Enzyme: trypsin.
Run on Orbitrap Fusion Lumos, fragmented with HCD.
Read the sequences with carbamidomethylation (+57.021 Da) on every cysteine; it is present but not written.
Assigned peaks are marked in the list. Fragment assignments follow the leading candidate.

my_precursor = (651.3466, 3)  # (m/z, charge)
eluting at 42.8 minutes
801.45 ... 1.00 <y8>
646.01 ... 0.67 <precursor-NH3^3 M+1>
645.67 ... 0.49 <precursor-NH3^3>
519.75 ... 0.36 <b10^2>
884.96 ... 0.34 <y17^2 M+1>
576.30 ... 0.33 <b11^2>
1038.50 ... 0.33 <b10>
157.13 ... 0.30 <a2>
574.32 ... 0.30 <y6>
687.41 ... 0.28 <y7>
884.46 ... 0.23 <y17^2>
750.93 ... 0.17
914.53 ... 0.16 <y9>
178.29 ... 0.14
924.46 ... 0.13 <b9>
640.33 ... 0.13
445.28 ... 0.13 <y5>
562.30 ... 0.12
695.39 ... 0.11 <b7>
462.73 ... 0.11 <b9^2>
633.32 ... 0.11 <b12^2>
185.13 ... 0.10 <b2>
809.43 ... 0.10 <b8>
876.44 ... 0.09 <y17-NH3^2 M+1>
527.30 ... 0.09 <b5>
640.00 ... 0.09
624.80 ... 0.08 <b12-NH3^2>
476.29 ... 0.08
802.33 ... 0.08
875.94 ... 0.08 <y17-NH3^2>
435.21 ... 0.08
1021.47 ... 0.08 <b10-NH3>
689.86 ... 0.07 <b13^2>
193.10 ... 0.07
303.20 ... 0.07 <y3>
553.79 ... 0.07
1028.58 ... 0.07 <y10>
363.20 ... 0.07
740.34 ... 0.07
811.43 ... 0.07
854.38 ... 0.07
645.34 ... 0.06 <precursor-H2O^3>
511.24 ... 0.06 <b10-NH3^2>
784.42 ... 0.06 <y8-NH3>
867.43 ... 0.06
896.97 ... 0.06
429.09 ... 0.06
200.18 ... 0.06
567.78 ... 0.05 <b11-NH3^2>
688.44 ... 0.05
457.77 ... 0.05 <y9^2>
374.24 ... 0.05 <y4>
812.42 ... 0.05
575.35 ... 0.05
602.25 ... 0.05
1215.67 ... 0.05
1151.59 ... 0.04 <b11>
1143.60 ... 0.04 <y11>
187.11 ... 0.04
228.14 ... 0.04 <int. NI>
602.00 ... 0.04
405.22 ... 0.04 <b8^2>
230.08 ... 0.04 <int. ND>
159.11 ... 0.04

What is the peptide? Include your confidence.
AIGREPANDNINLEAAGVK
Confidence in the match: 99%

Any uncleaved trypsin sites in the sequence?
1 skipped, after R4.

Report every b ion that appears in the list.
b2, b5, b7, b8, b9, b10, b11, b12 and b13.

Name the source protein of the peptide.
Glutathione reductase (gor, P06715), residues 260 to 278.

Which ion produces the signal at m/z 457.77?
What appears at m/z 457.77 is y9^2, namely the last 9 residues (INLEAAGVK), charge 2+.